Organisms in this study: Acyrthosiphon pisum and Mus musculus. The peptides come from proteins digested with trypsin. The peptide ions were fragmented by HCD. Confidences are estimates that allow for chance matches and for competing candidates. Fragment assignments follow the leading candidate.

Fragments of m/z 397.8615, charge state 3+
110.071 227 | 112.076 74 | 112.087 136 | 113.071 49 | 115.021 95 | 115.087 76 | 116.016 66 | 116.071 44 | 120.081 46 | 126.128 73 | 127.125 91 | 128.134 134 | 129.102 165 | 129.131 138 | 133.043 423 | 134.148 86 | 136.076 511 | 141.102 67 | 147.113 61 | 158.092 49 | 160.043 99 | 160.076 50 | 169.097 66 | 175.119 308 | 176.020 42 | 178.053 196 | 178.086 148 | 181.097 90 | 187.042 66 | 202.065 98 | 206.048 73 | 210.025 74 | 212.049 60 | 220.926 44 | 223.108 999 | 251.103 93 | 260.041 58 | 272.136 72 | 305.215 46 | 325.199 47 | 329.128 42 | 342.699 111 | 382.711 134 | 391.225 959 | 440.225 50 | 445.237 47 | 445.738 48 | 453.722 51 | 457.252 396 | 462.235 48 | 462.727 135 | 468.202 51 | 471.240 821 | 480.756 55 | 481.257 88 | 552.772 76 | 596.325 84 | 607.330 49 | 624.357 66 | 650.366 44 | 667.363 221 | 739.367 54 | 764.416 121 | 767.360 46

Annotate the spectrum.
| m/z | ion |
|---|---|
| 175.119 | y1 |
| 457.252 | y4 |
| 342.699 | y6++ |
| 391.225 | y7++ |
| 471.240 | y8++ |
| 552.772 | y9++ |
| 251.103 | b2 |
| 158.092 | y1-NH3 |
| 440.225 | y4-NH3 |
| 596.325 | y5-NH3 |
| 667.363 | y6-NH3 |
| 764.416 | y7-NH3 |
| 382.711 | y7-NH3++ |
| 462.727 | y8-NH3++ |
| 223.108 | a2 |
| 141.102 | int(PA-CO) |
| 169.097 | int(PA) |
| 325.199 | int(PAR) |
| 329.128 | int(C[Carbamidomethyl]PA) |
| 607.330 | int(PARPGQ) |
| 112.087 | R-NH3 immonium |
| 133.043 | C(cam) immonium |
| 136.076 | Y immonium |

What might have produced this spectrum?
SYC[Carbamidomethyl]PARPGQR
Match probability: 0.99

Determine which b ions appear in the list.
b2.

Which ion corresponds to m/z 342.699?
Identity of m/z 342.699: y6++ - the last 6 residues (ARPGQR), charge 2+.